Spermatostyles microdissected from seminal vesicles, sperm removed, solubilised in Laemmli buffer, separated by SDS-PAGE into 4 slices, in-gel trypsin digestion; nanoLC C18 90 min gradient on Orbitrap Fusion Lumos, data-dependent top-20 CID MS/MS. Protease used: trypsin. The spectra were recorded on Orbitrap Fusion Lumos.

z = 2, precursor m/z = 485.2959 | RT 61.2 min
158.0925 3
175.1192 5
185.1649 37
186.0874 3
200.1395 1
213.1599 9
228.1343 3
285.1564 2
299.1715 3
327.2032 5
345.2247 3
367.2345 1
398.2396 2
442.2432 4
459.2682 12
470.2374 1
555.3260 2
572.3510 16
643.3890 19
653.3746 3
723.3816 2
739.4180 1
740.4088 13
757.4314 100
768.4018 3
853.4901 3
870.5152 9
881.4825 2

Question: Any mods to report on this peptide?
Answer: Modifications to report: none.

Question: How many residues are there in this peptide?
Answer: Length: 9 residues.

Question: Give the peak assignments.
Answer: 757.43 -> y7, 185.16 -> a2, 643.39 -> y6, 572.35 -> y5, 740.41 -> y7-NH3, 459.27 -> y4, 870.52 -> y8, 213.16 -> b2, 175.12 -> y1, 327.20 -> b3, 442.24 -> y4-NH3, 299.17 -> INA internal, 853.49 -> y8-NH3, 345.22 -> y3, 158.09 -> y1-NH3, 228.13 -> IN internal, 186.09 -> NA internal, 555.33 -> y5-NH3, 398.24 -> b4, 285.16 -> LNG internal, 200.14 -> IN-CO internal

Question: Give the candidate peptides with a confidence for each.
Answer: VINALNGLR (0.99)

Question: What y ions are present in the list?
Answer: y1, y3, y4, y5, y6, y7 and y8.

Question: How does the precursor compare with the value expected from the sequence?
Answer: Taking 485.2956 as the calculated m/z, the error equals +0.5 ppm.

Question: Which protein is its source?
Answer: Cytosol aminopeptidase (g.17945, A0A1B6F8W9, Cuerna arida), residues 111 to 119; it is shared, with other genes numbering 1.